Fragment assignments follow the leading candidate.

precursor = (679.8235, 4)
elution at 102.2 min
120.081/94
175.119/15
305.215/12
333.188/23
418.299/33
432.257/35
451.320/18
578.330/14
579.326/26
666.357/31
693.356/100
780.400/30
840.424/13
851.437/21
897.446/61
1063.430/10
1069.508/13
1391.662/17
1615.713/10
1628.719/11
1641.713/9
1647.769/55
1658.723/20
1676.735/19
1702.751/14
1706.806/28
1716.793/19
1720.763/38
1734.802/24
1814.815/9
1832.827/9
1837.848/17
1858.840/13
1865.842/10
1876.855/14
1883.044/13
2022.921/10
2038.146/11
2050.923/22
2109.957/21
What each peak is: 120.081 [immonium F]; 175.119 [y1]; 305.215 [tag ion]; 333.188 [y3]; 418.299 [b1]; 432.257 [y4]; 578.330 [b2]; 579.326 [y5]; 666.357 [y6]; 693.356 [b3]; 780.400 [y7]; 840.424 [b4]; 851.437 [y8]; 897.446 [b5]; 1069.508 [y10]; 1615.713 [y15-H2O]; 1647.769 [b12]; 1702.751 [y16-H2O]; 1706.806 [a13]; 1716.793 [b13-H2O]; 1720.763 [y16]; 1734.802 [b13]; 1837.848 [a14]; 1858.840 [y18-H2O]; 1865.842 [b14]; 1876.855 [y18]; 2022.921 [a16]; 2050.923 [b16]
Assignment: [TMTpro]-LC[Carbamidomethyl]DFGVSGQLIDSMANSFVGTR, carrying a calcium ion in place of two protons (+37.947 Da) at an undetermined site
Conf.: fairly confident
Precursor neutral mass: 2715.265 Da

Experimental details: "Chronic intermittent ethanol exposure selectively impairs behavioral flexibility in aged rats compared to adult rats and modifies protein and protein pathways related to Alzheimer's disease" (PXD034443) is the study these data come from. Derived from Rattus norvegicus. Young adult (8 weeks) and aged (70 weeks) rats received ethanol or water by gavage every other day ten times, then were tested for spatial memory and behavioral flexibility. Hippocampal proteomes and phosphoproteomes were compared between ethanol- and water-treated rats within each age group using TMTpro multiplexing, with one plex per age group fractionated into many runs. Conditions of this sample: material: hippocampus; time: young adult (8 weeks old at start); tmt mix: ethanol gavage and water gavage rats; fraction: 14. The sample was digested using trypsin. MS used: Q Exactive HF.